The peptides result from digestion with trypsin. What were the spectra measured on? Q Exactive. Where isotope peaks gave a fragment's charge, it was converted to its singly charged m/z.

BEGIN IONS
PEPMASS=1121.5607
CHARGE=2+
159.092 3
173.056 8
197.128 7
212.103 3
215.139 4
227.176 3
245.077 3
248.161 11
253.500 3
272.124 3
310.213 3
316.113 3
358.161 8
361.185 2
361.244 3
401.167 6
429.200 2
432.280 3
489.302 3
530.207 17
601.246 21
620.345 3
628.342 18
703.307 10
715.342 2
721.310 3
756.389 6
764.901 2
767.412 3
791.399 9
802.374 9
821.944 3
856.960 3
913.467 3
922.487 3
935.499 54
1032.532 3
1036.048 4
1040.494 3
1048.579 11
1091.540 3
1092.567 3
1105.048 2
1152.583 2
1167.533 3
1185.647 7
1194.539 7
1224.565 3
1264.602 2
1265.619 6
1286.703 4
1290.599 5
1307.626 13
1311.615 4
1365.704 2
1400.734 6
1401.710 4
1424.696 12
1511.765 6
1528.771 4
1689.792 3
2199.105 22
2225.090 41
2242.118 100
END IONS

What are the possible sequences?
- (carb)-ELDEAIQNTHLPAFMGALTK: highly likely

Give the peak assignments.
precursor 2242.118
y9 935.499
b5 601.246
b4 530.207
b11 1307.626
y10 1048.579
y2 248.161
internal LDE 358.161
b1 173.056
b10 1194.539
y11 1185.647
b3 401.167
y13 1400.734
y14-NH3(2+) 756.389
y14-NH3 1511.765
b11-NH3 1290.599
y12 1286.703
y5 489.302
internal DEA 316.113
y6 620.345
y7 767.412
y3 361.244
y4 432.280
y16(2+) 856.960
y14(2+) 764.901
internal LDEA 429.200

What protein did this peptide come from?
Glutathione transferase (NEMVEDRAFT_v1g162659, A7RTW9), residues 119 to 138.

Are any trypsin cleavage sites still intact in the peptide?
There are none.

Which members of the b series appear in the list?
b1, b3, b4, b5, b10 and b11.

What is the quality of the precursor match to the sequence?
Against the calculated m/z of 1121.5623, the error is -1.4 ppm.